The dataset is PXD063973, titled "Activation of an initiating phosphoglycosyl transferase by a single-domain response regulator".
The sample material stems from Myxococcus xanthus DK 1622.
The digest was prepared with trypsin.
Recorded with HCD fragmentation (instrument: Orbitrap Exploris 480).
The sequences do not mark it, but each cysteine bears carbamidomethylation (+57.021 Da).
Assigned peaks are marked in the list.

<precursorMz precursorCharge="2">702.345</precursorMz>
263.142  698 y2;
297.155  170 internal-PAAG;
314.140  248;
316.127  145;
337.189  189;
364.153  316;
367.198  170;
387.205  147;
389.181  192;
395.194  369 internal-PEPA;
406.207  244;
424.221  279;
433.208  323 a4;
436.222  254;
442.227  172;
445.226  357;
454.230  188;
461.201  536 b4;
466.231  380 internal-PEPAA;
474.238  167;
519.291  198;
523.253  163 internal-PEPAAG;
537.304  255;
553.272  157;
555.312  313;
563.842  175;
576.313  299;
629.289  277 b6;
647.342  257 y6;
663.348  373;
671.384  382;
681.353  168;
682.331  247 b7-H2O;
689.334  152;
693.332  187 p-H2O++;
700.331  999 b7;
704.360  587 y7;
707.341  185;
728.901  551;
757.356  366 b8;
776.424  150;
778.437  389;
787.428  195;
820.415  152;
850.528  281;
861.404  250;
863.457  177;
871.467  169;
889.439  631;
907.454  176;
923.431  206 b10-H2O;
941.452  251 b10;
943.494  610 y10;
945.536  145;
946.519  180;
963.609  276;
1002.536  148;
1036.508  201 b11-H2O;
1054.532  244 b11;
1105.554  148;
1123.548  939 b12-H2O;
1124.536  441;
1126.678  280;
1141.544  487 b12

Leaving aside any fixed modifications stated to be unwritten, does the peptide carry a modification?
No modification to report.

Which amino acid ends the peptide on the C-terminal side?
M = methionine.

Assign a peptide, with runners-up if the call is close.
FSPEPAAGPSLSIM, probability 99%

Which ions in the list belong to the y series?
y2, y6, y7 and y10.

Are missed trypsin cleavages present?
The peptide contains none.

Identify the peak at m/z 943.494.
m/z 943.494: y10, the last 10 residues (PAAGPSLSIM), charge 1+.

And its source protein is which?
Nucleotide-binding protein MXAN_6564 (MXAN_6564, Q1CY37), residues 157 to 170.